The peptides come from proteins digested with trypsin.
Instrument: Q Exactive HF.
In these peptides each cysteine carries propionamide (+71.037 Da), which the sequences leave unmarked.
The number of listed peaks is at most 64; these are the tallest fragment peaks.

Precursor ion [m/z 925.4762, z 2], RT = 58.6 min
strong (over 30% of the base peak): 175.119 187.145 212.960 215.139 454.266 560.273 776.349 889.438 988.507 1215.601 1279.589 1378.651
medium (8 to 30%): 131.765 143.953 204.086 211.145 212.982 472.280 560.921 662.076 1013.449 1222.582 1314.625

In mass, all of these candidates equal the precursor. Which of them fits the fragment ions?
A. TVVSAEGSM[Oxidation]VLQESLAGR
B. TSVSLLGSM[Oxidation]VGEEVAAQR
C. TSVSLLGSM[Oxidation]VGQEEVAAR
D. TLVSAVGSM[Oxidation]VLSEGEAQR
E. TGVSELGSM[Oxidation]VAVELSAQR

Answer: D (TLVSAVGSM[Oxidation]VLSEGEAQR). Matched ions (b and y): 1 for A, 1 for B, 1 for C, 10 for D and 1 for E.

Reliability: 0.90
Annotated peaks:
- 175.12: y1+
- 560.27: y5+
- 776.35: y7+
- 889.44: y8+
- 988.51: y9+
- 1222.58: y11+
- 1279.59: y12+
- 1378.65: y13+
- 215.14: b2+
- 472.28: b5+
- 1215.60: y12-CH4SO+
- 454.27: b5-H2O+
- 187.15: a2+